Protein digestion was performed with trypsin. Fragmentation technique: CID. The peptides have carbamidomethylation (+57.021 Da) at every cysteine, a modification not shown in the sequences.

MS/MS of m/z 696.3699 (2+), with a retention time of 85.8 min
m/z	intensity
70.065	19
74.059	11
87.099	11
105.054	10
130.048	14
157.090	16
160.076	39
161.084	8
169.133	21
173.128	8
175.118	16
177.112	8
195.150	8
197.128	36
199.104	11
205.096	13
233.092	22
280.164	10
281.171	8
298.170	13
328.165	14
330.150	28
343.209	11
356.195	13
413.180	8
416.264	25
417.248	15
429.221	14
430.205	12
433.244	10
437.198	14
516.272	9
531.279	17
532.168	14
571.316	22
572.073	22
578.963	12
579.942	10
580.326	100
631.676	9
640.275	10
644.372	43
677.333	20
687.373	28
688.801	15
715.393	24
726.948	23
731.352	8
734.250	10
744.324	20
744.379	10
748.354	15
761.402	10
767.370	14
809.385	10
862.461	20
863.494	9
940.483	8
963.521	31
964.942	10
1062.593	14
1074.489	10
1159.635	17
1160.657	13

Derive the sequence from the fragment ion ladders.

Neutral precursor mass: 1390.725 Da, from m/z 696.3699 at charge 2+.

y fragments, read from the C-terminus, starting with one water and one proton (19.018):
y1 175.118: +156.100 = R
y3 416.264: +241.146 = a gap that fits L/I + Q (order open)
y4 531.279: +115.015 = D
y5 644.372: +113.093 = L/I
y7 862.461: +218.089 = a gap that fits A + F, or A + M(+15.99), or M + S (order open)
y8 963.521: +101.060 = T
y9 1062.593: +99.072 = V
y10 1159.635: +97.042 = P
MH+ exceeds the last y ion by 232.10, corresponding to a gap that fits M + T (order open)

b series from the N-terminal end, starting value H+ (1.007):
b2 233.092: +232.085 = a gap that fits M + T (order open)
b3 330.150: +97.058 = P
b4 429.221: +99.071 = V
b6 677.333: +248.112 = a gap that fits F + T (order open)

From b 677.333, y 862.461 and the neutral mass: 147.05 = F
From b 677.333, y 644.372 and the neutral mass: 71.03 = A

Together the steps give [232.085 Da]PVTFALD[241.146 Da]R, with each open stretch written as its mass. Leu and Ile weigh the same, so both are written L.

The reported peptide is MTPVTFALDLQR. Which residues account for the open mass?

Gap 232.085 -> MT (232.088)
Gap 241.146 -> LQ (241.143)
Peptide mass: 1390.728 Da (calculated).

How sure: 0.99
Peaks accounted for: {"immonium P": 70.07, "immonium T": 74.06, "internal PV-CO": 169.13, "y1": 175.12, "internal PV": 197.13, "b2": 233.09, "b3": 330.15, "y3": 416.26, "b4": 429.22, "internal TFAL": 433.24, "y4": 531.28, "y10-H2O 2+": 571.32, "y10 2+": 580.33, "y5": 644.37, "b6": 677.33, "prec-H2O 2+": 687.37, "y7": 862.46, "y8": 963.52, "y9": 1062.59, "y10": 1159.64}